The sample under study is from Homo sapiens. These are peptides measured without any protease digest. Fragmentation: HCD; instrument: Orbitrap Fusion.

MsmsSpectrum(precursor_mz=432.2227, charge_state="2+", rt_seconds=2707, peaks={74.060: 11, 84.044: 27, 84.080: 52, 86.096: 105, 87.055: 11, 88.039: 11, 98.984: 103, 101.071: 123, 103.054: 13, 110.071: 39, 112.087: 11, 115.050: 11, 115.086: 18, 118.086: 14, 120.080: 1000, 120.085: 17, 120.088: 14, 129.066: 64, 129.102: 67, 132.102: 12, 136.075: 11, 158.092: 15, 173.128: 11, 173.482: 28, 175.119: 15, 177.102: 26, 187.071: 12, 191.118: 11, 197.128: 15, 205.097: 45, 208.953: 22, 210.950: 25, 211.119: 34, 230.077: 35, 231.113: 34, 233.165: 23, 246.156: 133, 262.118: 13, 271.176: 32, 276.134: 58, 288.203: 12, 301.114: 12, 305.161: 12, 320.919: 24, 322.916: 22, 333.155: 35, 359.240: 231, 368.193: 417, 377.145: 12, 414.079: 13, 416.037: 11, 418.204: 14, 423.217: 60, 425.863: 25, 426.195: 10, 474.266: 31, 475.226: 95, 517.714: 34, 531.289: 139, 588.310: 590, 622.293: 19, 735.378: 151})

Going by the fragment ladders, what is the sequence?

The precursor at m/z 432.2227, charge 2+, has a neutral mass of 862.431 Da.

Take water plus a proton (19.018) as the start and read the y series from the C-terminus:
y1 132.102: +113.084 = L/I
y2 288.203: +156.101 = R
y3 359.240: +71.037 = A
y4 474.266: +115.026 = D
y5 531.289: +57.023 = G
y6 588.310: +57.021 = G
y7 735.378: +147.068 = F
Gap between the last y ion and the whole peptide (MH+): 128.06 = a gap consistent with Q, or A + G

b ladder, starting at 1.007 for a proton, read from the N-terminus:
b(n) 129.066: +128.059 = a gap consistent with Q, or A + G
b(n) 276.134: +147.068 = F
b(n) 333.155: +57.021 = G

The steps fix (128.059 Da)FGGDARL, where a mass stands for residues that they leave open. Read L as L or I.

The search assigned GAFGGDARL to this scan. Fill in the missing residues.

- GA: calculated 128.059, observed 128.059
Peptide mass: 862.430 Da (calculated).

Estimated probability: 99%
Peak assignments:
immonium F: 120.080
y6: 588.310
y7²⁺: 368.193
y3: 359.240
y7: 735.378
y5: 531.289
a2: 101.071
immonium L/I: 86.096
b2: 129.066
parent-H2O²⁺: 423.217
b3: 276.134
int(FG): 205.097
b4: 333.155
int(GGD): 230.077
y2-NH3: 271.176
y4: 474.266
int(FG-CO): 177.102
int(FGG): 262.118
y1: 132.102
y2: 288.203
a4: 305.161
int(DA): 187.071
int(GGDA): 301.114
int(FGGD): 377.145
immonium D: 88.039
immonium R-NH3: 112.087
int(GG-CO): 87.055
int(GG): 115.050